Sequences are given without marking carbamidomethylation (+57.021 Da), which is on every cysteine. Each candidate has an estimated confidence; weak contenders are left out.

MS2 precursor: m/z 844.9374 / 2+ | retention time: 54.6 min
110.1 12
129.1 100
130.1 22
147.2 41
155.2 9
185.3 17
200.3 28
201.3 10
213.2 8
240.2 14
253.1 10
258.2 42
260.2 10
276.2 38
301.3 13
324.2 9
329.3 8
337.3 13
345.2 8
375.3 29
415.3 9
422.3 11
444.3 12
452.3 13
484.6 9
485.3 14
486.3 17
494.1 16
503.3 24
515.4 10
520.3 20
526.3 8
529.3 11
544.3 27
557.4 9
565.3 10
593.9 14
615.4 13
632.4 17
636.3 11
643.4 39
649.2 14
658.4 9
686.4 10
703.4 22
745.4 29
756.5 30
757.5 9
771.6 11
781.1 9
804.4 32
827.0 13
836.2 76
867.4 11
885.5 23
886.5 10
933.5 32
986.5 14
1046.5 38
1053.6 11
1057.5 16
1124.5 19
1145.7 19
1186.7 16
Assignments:
mz,ion
129.1,y1-H2O
147.2,y1
200.3,b2
258.2,y2-H2O
276.2,y2
301.3,b3
375.3,y3
415.3,b5
485.3,y4-H2O
486.3,y4-NH3
503.3,y4
526.3,b6-H2O
544.3,b6
615.4,a7 or y5-NH3
632.4,y5
643.4,b7
686.4,y6-NH3
703.4,y6
745.4,y14++
756.5,b8
757.5,b8 isotope
781.1,y15++
804.4,y7
836.2,p-H2O++
867.4,b9-H2O
885.5,b9
886.5,b9 isotope
933.5,y8
986.5,b10
1046.5,y9
1057.5,b11
1145.7,y10
1186.7,b12
Putative peptide: KATGGEVLETAEQVEK
Confidence: 99%
Close rivals: n/a
Molecular formula: C71H121N19O28 | Calculated monoisotopic mass: 1687.8628 Da | Share of listed intensity explained: 70% | Cleavages seen: 14 of 15 | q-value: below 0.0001 | Residues whose order the peaks leave open: none

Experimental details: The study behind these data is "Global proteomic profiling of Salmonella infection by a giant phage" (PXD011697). Source organism: Salmonella phage SPN3US. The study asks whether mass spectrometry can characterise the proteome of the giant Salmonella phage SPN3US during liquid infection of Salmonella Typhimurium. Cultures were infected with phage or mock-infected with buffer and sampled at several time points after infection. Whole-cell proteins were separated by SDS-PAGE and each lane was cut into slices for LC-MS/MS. Sample details: material: cells; medium: M9CA medium with glucose. The protease used was trypsin. Data acquired on Orbitrap Fusion Lumos. Fragments were measured at unit resolution, so match them within 0.5 m/z.